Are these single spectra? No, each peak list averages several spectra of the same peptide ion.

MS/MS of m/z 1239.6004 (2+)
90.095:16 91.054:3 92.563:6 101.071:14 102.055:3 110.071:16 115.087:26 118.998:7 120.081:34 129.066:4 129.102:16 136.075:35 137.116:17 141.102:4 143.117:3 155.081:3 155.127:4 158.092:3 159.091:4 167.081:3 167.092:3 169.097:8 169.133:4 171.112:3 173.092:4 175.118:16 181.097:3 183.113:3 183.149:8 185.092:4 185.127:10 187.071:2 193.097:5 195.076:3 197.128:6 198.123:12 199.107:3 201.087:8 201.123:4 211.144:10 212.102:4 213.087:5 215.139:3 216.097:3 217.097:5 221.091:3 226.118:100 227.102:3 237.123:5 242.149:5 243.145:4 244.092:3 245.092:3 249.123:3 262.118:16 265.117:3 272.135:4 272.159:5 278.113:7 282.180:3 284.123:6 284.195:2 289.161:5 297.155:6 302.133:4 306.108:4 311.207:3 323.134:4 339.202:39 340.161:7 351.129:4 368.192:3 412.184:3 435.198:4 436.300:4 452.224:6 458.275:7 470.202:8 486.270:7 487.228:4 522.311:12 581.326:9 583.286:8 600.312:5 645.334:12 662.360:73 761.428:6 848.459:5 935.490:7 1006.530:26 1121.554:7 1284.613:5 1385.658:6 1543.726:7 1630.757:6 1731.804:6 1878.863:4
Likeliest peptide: FNPQLFTSGTTYDASSVPLYNR - firm, 99%
Mods: none; Formula: C112H164N28O36; Calculated monoisotopic mass: 2477.1863 Da; Matched intensity: 42%; Source protein: Dipeptide-binding protein (dppA, P23847); Residues: 42-63; Taxon: Escherichia coli
Explained peaks: 101.071 immonium Q, 120.081 immonium F, 136.075 immonium Y, 158.092 y1-NH3, 175.118 y1, 245.092 b2-NH3, 262.118 b2, 272.135 y2-NH3, 289.161 y2, 339.202 internal PQL, 340.161 internal NPQ, 435.198 y3-NH3, 452.224 y3, 470.202 b4-NH3, 486.270 internal PQLF, 487.228 b4, 583.286 b5-NH3, 600.312 b5, 645.334 y5-NH3, 662.360 y5, 761.428 y6, 1006.530 y9, 1121.554 y10, 1284.613 y11, 1385.658 y12, 1731.804 y16

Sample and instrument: The sample was taken from Escherichia coli. Fragmented by HCD.